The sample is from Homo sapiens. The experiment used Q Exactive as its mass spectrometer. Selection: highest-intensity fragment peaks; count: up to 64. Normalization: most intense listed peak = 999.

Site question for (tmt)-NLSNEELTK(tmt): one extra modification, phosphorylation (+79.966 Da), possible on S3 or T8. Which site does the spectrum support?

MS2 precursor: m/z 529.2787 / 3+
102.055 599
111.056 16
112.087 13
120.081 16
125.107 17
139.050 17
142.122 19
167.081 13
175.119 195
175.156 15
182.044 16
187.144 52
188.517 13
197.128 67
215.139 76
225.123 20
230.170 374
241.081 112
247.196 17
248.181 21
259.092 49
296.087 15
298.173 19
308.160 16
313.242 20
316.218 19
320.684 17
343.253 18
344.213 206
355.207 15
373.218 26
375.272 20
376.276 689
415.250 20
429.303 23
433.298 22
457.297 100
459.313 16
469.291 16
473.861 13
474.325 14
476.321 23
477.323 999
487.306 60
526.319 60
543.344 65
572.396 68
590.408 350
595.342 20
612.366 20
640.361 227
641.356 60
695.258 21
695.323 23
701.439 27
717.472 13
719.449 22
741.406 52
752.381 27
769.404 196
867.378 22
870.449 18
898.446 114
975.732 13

Placement on S3 fits y2 at 477.323, y3 at 590.408 and y4 at 719.449; placement on T8 does not. The modified residue is S3: (tmt)-NLS(ph)NEELTK(tmt).

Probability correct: 0.99
Annotated peaks: 102.055 [E immonium] | 187.144 [internal LT-CO] | 197.128 [internal LT-H2O] | 215.139 [internal LT] | 230.170 [whole tag] | 241.081 [internal EE-H2O] | 259.092 [internal EE] | 316.218 [a1] | 344.213 [b1] | 376.276 [y1] | 429.303 [a2] | 457.297 [b2] | 459.313 [y2-H2O] | 477.323 [y2] | 526.319 [b3-H3PO4] | 572.396 [y3-H2O] | 590.408 [y3] | 640.361 [b4-H3PO4] | 641.356 [b4-H3PO4 isotope] | 701.439 [y4-H2O] | 719.449 [y4] | 769.404 [b5-H3PO4] | 867.378 [b5] | 898.446 [b6-H3PO4]